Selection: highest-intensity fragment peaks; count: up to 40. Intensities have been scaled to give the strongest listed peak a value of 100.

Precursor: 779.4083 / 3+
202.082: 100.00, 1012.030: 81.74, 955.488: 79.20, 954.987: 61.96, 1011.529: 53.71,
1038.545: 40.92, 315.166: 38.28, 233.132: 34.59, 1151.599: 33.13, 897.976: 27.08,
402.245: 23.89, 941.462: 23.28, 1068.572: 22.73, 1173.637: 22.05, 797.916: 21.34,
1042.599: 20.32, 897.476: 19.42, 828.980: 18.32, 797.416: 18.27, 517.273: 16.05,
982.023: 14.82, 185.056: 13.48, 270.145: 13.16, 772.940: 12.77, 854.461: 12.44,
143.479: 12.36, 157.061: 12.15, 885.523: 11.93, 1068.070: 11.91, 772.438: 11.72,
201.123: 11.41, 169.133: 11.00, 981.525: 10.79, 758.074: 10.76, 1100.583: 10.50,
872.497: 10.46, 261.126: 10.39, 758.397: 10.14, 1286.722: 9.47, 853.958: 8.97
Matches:
1. SNILDSIC[+57.0215]FIMGINKLDNIR - 0.99
Mods: carbamidomethylation on C8 | Backbone bonds with an ion: 12 of 19 | Stretches of unproven order: S1-N2, C8-F9, G12-I13, N14-L16, N18-R20
What each peak is: b2-NH3 185.056, internal-SI 201.123, b2 202.082, b3 315.166, y3 402.245, y4 517.273, y13 2+ 797.416, y13 2+ iso1 797.916, y14 2+ 853.958, y14 2+ iso1 854.461, y7 872.497, y15 2+ 897.476, y15 2+ iso1 897.976, y16 2+ 954.987, y16 2+ iso1 955.488, y17 2+ 1011.529, y17 2+ iso1 1012.030, y9 1042.599, y18 2+ 1068.070, y18 2+ iso1 1068.572, y10 1173.637, y11 1286.722

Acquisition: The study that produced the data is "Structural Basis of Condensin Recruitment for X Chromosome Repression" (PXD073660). The sample is from Caenorhabditis elegans. Recorded for this sample: treatment: BS3 cross-linking; dose: 0.5 mM BS3; extract: in-gel trypsin digest of cross-linked bands. The proteins underwent trypsin digestion. Acquisition instrument: Orbitrap Ascend.